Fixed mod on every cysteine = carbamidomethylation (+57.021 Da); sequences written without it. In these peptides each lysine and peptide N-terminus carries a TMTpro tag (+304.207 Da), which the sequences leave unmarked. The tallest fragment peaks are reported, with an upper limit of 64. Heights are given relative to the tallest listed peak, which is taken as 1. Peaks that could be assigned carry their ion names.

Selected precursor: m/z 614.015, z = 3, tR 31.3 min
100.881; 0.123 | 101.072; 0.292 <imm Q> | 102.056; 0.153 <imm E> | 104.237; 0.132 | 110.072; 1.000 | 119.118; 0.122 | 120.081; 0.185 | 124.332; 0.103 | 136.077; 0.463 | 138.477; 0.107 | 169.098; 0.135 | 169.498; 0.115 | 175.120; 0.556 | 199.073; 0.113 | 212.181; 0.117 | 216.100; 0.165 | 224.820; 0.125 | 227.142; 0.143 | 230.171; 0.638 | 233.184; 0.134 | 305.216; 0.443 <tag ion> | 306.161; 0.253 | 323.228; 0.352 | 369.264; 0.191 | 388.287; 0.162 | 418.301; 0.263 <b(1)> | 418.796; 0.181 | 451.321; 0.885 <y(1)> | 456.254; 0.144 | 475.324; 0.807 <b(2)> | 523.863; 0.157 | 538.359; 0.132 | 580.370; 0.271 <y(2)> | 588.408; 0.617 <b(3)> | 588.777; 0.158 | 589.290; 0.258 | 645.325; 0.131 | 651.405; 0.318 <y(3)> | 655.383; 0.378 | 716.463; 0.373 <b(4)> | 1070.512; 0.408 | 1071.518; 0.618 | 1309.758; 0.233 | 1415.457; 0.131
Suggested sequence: IGLQSQEEAEK (prob. 0.90)
Theoretical neutral mass: 1839.0235 Da | Explained intensity: 35% | Bonds covered: 7 of 10 | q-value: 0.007 | Stretches of unproven order: S5-E8

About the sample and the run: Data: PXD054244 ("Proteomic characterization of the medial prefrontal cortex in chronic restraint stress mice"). Species sampled: Mus musculus. Proteins were subjected to digestion with trypsin. Mass spectrometer used: Orbitrap Fusion Lumos.